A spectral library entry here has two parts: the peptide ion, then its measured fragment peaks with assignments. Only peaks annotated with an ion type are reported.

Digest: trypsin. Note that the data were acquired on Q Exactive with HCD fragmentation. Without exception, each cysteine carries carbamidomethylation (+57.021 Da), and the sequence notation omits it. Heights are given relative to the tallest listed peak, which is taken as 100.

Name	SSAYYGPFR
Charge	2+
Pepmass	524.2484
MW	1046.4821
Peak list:
120.081;11 imm. F
131.081;4 int SA-CO
136.076;57 imm. Y
147.076;24 a2
157.061;27 b2-H2O
159.076;8 int SA
175.071;23 b2
175.119;19 y1
207.113;19 int AY-CO
228.098;56 b3-H2O
235.107;10 int AY
246.108;23 b3
299.138;9 int YY-CO
327.134;3 int YY
381.176;10 a4
401.698;4 y6++
402.209;5 y3-NH3
409.170;7 b4
419.240;12 y3
459.233;5 y4-NH3
476.261;72 y4
622.298;5 y5-NH3
639.324;100 y5
802.387;43 y6
873.425;31 y7
END
Estimated confidence: 99%

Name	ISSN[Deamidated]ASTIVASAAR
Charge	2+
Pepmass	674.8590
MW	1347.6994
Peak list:
171.112;4 int VA
173.128;30 a2
175.071;4 int SS
175.121;17 y1
183.113;13 b2-H2O
201.123;28 b2
203.066;7 int SN[Deamidated]
246.156;7 y2
256.092;8 int SN[Deamidated]A-H2O
270.147;18 b3-H2O
274.103;14 int SN[Deamidated]A
317.192;6 y3
361.135;10 int SSN[Deamidated]A
404.225;19 y4
456.206;6 b5-H2O
474.219;6 b5
475.262;47 y5
565.793;8 y12-H2O++
574.330;74 y6
574.797;16 y12++
618.315;6 y13++
687.414;37 y7
788.461;39 y8
875.493;100 y9
946.530;21 y10
1061.557;30 y11
1148.588;35 y12
1217.617;4 y13-H2O
1235.620;24 y13
END
Estimated confidence: 99%